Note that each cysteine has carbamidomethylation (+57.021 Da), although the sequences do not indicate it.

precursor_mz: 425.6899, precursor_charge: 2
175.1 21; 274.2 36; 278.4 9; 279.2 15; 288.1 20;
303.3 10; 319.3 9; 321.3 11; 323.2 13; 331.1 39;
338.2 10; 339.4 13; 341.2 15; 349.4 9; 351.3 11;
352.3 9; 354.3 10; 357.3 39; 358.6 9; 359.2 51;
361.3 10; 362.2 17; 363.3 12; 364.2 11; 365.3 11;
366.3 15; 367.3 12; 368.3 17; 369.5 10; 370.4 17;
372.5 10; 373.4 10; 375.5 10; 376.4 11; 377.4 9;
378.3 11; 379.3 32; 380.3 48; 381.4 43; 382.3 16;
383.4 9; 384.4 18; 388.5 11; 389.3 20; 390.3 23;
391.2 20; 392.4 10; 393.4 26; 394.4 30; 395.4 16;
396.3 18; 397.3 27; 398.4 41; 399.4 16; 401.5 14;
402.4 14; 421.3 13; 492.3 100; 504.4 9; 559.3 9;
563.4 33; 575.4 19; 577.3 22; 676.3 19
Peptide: [Formyl]-SGDAAM[Oxidation]VR
Confidence in the match: 80%
Other possibilities: S[Formyl]GDAAM[Oxidation]VR 10%
These differ only in where the modification sits.
From protein: Elongation factor 1-alpha (Ef-1-alpha) (TCDM_04654, V5DGZ5); Organism: Trypanosoma cruzi; Measured neutral mass: 849.365 Da
What each peak is, assuming the first: 175.1 [y1]; 274.2 [y2]; 288.1 [b3]; 359.2 [b4]; 421.3 [y3]; 492.3 [y4]; 563.4 [y5]; 577.3 [b6]; 676.3 [b7]

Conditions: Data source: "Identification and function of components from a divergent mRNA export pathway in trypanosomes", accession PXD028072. The material is from Trypanosoma cruzi Dm28c. Recorded for this sample: strain: Dm28c; treatment: pull-down bait TcSub2. Cleavage enzyme: trypsin. Measurements were performed with LTQ Orbitrap XL ETD as the instrument. Fragment tolerance: 0.5 m/z.